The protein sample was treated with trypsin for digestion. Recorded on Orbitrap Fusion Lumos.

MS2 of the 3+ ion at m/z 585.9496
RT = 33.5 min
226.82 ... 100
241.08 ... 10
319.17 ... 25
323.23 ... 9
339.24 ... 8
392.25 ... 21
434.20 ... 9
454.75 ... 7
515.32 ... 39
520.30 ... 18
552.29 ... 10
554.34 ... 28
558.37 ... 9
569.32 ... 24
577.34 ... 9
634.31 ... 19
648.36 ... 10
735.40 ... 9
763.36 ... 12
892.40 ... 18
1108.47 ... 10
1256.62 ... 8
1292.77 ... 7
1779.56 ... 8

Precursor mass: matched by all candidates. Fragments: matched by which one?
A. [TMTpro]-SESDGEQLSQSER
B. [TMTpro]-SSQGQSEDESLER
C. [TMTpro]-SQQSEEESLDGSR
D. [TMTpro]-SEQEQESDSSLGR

Best fit: C

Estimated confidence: 99%
Peak assignments: y3 at 319.17, b1 at 392.25, y6 at 634.31, b2 at 520.30, y8 at 892.40, y7 at 763.36, y10 at 1108.47, b3 at 648.36, y4 at 434.20, b4 at 735.40